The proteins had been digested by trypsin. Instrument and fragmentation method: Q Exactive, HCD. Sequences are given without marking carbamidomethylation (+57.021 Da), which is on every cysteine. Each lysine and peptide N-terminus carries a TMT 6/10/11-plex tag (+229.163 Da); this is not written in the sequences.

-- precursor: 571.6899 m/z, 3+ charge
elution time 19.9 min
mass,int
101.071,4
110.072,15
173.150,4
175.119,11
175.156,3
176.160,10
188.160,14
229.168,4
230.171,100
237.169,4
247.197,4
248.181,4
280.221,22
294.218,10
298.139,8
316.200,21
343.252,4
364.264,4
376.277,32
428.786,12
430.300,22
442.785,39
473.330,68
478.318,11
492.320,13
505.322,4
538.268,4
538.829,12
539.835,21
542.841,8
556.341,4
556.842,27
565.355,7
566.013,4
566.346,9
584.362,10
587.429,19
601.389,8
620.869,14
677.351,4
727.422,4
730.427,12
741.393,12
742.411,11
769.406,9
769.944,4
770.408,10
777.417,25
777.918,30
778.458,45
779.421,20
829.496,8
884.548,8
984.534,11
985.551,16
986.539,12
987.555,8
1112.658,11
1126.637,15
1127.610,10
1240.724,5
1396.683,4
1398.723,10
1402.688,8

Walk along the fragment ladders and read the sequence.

Precursor m/z 571.6899 at 3+ works out to 1712.048 Da neutral mass.

y-ion series, C-terminus onward, starting at 19.018 (water plus a proton):
y1 376.277: +357.259 = K(+229.16)
y2 473.330: +97.053 = P
y3 601.389: +128.059 = Q
y4 730.427: +129.038 = E
y5 829.496: +99.069 = V
y(n) 1126.637: +297.141 = an unresolved gap
Mass difference, last y ion to MH+: 586.42 = K(+229.16) with the terminal +229.16

b ladder, starting at 1.007 for a proton, read from the N-terminus:
b1 587.429: +586.422 = K(+229.16) with the terminal +229.16
b(n) 1112.658: +525.229 = an unresolved gap
b(n) 1240.724: +128.066 = Q
Subtracting water and the last b ion from MH+: 454.32 = a gap consistent with K(+229.16) + P

Together the steps give K{297.141}VEQPK, with each open stretch written as its mass.

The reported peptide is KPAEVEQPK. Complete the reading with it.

297.141 Da is PAE, whose residues add up to 297.132.
Total: 1712.044 Da calculated, 1712.048 Da from the precursor.

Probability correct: 0.99
Explained peaks:
376.277,y(1)
473.330,y(2)
237.169,y(2)++
601.389,y(3)
730.427,y(4)
829.496,y(5)
1126.637,y(8)
587.429,b(1)
294.218,b(1)++
442.785,b(4)++
492.320,b(5)++
1112.658,b(6)
556.842,b(6)++
1240.724,b(7)
620.869,b(7)++
584.362,y(3)-NH3
566.013,p-NH3+++
298.139,PAE internal
101.071,Imm-Q
230.171,cleaved tag
566.346,p-NH3+++ isotope